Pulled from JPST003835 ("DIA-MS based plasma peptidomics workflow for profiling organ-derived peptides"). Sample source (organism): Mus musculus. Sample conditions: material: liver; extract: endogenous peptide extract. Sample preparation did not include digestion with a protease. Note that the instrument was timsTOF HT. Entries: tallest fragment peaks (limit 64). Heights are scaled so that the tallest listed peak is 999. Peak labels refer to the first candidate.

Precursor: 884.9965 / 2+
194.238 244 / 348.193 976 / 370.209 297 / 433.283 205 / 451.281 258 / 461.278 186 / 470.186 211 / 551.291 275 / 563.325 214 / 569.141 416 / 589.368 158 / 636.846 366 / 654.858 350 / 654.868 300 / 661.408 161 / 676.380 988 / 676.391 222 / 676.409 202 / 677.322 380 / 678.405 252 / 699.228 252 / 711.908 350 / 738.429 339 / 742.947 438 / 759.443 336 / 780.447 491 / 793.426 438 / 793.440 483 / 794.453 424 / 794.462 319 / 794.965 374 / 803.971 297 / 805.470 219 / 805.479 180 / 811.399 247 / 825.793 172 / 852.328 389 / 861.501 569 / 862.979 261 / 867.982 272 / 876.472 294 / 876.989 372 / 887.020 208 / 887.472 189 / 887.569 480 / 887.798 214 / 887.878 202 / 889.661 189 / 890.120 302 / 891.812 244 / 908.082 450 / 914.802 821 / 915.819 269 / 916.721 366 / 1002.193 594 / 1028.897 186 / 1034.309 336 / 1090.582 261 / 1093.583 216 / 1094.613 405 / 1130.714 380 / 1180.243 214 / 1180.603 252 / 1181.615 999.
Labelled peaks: 348.193 is b3; 433.283 is a4; 461.278 is b4; 589.368 is b5; 654.858 is y11 2+; 676.380 is y5; 676.409 is b6; 759.443 is b7-H2O; 794.453 is b14 2+; 861.501 is y7; 876.472 is precursor-NH3 2+; 1093.583 is y9; 1180.603 is y10
Top candidate: ALYIKSTMGKPQRLY
Chance of being right: 0.99
Mods: none; Chemical formula: C81H133N21O21S; Calculated monoisotopic mass: 1767.9706 Da; Matched intensity: 23%; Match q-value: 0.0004